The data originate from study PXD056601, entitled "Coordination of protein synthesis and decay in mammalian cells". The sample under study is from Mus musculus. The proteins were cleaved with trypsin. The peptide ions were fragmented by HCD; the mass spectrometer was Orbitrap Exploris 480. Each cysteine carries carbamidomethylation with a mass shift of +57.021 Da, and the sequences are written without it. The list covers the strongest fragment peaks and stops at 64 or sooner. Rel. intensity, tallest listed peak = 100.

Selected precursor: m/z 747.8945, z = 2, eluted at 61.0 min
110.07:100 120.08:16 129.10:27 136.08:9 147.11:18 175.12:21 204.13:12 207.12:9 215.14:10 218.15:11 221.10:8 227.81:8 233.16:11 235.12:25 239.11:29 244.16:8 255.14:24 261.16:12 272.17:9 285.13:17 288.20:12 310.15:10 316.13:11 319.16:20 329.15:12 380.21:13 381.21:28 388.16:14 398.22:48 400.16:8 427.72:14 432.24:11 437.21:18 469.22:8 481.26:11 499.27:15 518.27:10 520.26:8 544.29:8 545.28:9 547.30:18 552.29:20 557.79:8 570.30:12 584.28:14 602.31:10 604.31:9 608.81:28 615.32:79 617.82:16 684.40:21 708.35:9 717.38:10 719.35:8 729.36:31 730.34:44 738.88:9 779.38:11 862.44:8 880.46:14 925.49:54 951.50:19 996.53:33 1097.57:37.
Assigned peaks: 147.11 (y1 +K), 218.15 (y2 +A), 381.21 (y3 +Y), 518.27 (y4 +H), 615.32 (y5 +P), 925.49 (y8 +PNV), 996.53 (y9 +A), 1097.57 (y10 +T), 617.82 (y11++ +H), 261.16 (b2 +LF), 398.22 (b3 +H), 499.27 (b4 +T), 570.30 (b5 +A), 880.46 (b8 +PNV), 557.79 (b10++ +PH), 129.10 (y1-H2O), 608.81 (y11-H2O++), 380.21 (b3-H2O), 481.26 (b4-H2O), 552.29 (b5-H2O), 233.16 (a2), 207.12 (PH-CO internal), 221.10 (HT-H2O internal), 235.12 (PH internal), 239.11 (HT internal), 285.13 (FH internal), 310.15 (HTA internal), 469.22 (PHYA internal), 545.28 (PNVPH internal), 708.35 (PNVPHY internal), 110.07 (H immonium), 120.08 (F immonium), 136.08 (Y immonium)
Possible identities:
  LFHTAPNVPHYAK (prob. 99%)
Modifications: none; Error: -2.3 ppm; Explained intensity: 63%; Bonds covered: 9 of 12; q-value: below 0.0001; Precursor neutral mass: 1493.774 Da; Order not shown by the fragments: L1-F2, P6-V8